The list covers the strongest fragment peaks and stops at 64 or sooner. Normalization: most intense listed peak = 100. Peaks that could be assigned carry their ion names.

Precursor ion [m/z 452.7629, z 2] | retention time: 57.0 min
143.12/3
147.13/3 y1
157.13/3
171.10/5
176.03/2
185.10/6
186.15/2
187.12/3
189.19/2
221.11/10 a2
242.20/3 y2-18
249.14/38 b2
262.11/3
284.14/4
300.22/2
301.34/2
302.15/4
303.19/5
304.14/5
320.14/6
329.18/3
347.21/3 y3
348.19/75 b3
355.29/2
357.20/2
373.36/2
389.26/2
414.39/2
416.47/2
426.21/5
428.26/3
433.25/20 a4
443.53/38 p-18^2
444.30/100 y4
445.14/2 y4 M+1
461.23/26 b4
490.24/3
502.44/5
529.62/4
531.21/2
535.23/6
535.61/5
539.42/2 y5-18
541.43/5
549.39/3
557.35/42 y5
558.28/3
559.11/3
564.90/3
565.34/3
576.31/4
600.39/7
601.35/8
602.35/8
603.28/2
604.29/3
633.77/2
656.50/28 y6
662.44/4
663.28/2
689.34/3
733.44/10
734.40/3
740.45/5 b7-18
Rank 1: [Gln->pyro-Glu]-QHVLPSIK (prob. 99%)
Mods: cyclisation to pyroglutamate on the N-terminus
Molecular formula: C42H69N11O11
Calculated mass: 903.5178 Da
Mass error: -7.2 ppm
Bond coverage: 5 of 7
Species: Prymnesium parvum
Order not fixed by the main ion series: Q1-H2, S6-I7

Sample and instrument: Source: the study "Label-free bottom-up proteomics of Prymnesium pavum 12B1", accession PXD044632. The sample was obtained from Prymnesium parvum. Recorded for this sample: strain: 12B1; material: lyophilized cell pellet; extract: tryptic peptides (urea/SDS lysate). Digestion: trypsin. MS2 spectra: CID, acquired on Orbitrap Fusion. The fragment scans are low resolution (about ±0.5 m/z).